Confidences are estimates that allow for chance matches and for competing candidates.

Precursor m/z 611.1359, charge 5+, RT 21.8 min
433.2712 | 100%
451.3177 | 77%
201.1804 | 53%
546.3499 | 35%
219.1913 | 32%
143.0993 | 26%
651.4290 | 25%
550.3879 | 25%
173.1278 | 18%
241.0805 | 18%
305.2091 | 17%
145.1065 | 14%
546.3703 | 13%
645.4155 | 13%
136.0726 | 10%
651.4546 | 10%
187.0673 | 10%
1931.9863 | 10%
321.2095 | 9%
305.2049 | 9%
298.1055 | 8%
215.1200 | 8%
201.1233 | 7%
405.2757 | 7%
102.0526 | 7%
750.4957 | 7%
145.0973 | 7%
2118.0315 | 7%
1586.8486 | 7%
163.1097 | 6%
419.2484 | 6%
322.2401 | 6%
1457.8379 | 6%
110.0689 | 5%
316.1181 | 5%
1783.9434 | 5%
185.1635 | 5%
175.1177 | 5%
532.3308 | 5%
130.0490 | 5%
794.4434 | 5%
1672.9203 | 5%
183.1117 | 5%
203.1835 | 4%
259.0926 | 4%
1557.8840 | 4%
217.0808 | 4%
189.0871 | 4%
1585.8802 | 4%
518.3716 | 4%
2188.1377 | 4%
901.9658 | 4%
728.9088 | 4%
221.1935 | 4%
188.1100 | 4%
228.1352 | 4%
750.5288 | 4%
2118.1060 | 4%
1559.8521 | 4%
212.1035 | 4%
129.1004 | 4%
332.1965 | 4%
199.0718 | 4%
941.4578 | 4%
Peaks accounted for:
451.3177,y1 +K[iTRAQ8plex]
550.3879,y2 +V
651.4290,y3 +T
750.4957,y4 +V
433.2712,b1 +[iTRAQ8plex]-Q
546.3499,b2 +I
645.4155,b3 +V
1586.8486,b11
901.9658,b13^2 +SE
1931.9863,b14 +E
405.2757,a1
173.1278,internal VT-CO
183.1117,internal VT-H2O
189.0871,internal ES-CO
199.0718,internal ES-H2O
201.1233,internal VT
217.0808,internal ES
228.1352,internal VQ
241.0805,internal EE-H2O
259.0926,internal EE
Match: [iTRAQ8plex]-QIVQNLRGEN[Deamidated]ESEEQGAIVTVK[iTRAQ8plex] via the M+1 peak
How sure: 75%

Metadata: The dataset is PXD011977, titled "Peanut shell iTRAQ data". In terms of species, the sample is from Arachis hypogaea. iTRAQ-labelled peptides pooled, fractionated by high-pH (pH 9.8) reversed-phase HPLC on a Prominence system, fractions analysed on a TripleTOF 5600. Sample conditions: run type: fraction series; material: shell; extract: high-pH reversed-phase peptide fraction; itraq channels: mixed treatment conditions. The digesting enzyme was trypsin. What were the spectra measured on? TripleTOF 5600.